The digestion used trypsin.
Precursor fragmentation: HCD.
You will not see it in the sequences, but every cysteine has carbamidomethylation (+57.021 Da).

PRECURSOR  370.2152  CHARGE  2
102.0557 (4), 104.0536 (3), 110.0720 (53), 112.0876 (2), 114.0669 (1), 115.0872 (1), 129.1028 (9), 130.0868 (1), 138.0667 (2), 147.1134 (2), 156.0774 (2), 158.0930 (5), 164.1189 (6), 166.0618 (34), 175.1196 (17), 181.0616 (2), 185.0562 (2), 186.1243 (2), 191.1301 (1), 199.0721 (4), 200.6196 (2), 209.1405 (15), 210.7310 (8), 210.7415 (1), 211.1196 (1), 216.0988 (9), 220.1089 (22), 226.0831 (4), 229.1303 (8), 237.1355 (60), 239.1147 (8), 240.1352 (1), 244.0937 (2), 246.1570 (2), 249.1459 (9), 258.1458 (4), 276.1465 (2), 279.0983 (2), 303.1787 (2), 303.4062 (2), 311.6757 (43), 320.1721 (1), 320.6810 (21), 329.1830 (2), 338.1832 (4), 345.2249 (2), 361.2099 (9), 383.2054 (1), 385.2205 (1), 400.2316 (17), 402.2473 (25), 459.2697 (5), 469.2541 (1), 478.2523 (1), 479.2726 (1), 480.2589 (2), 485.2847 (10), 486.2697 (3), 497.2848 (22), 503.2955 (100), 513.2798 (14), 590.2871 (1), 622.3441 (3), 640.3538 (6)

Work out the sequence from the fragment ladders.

At charge 2+, a precursor m/z of 370.2152 gives a neutral mass of 738.416 Da.

y ladder from the C-terminus, baseline water + proton = 19.018:
y1 175.1196: +156.1018 = R
y2 246.1570: +71.0374 = A
y3 345.2249: +99.0679 = V
y4 402.2473: +57.0224 = G
y5 503.2955: +101.0482 = T
y6 640.3538: +137.0583 = H
MH+ minus the last y ion: 99.07 = V

b series, reading in from the N-terminus, initial value a proton (1.007):
b2 237.1355: +236.1282 = a gap, perhaps H + V
b3 338.1832: +101.0477 = T

Peptide: VHTGVAR | calculated mass: 738.414 Da.

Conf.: 99%
Annotated peaks:
- immonium H, 110.07
- immonium R-NH3, 112.09
- y1-NH3, 158.09
- y1, 175.12
- a2, 209.14
- int. HT-CO, 211.12
- y2-NH3, 229.13
- b2, 237.14
- int. HT, 239.11
- int. TGV-H2O, 240.14
- y2, 246.16
- int. TGV, 258.15
- y6-H2O 2+, 311.68
- b3-H2O, 320.17
- y6 2+, 320.68
- int. TGVA, 329.18
- b3, 338.18
- y3, 345.22
- precursor-H2O 2+, 361.21
- y4-NH3, 385.22
- y4, 402.25
- y5-H2O, 485.28
- y5-NH3, 486.27
- y5, 503.30
- y6-H2O, 622.34
- y6, 640.35